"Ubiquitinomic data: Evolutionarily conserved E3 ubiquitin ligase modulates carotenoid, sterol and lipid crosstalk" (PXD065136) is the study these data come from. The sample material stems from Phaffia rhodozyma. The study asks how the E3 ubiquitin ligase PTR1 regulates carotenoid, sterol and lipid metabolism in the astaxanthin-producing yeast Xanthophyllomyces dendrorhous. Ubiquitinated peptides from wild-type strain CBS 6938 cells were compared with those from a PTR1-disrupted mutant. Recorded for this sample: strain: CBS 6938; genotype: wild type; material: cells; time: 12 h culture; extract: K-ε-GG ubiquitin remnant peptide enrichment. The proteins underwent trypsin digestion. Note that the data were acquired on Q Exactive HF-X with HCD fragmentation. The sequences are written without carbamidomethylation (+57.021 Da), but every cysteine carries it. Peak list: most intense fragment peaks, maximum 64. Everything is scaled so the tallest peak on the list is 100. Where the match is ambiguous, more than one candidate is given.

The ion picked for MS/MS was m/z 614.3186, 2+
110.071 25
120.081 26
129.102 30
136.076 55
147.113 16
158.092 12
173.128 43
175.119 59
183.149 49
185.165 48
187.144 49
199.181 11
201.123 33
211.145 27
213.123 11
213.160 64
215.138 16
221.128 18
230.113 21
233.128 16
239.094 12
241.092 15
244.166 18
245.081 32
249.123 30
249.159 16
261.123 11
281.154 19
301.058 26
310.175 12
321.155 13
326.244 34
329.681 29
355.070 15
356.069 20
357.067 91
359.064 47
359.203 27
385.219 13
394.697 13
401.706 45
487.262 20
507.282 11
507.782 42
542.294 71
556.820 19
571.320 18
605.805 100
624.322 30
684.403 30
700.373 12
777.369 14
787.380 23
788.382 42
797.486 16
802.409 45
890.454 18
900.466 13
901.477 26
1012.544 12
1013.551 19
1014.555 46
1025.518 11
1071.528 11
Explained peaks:
- y1, 175.12
- y9, 1071.53
- b3, 385.22
- b7, 777.37
- b8, 890.45
- y1-NH3, 158.09
- y2-NH3, 321.16
- precursor-NH3++, 605.81
- imm(F), 120.08
- imm(Y), 136.08
Hits:
* RVEFGMGLYR (almost certain, 99%)
Molecular formula: C55H86N16O14S; Precursor mass error: -0.3 ppm; Matched intensity: 18%; Bond coverage: 5 of 9; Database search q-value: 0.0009; Protein: Glutathione S-transferase (A0A0F7SRV5); Taxon: Phaffia rhodozyma; Order not shown by the fragments: V2-E3, F4-G7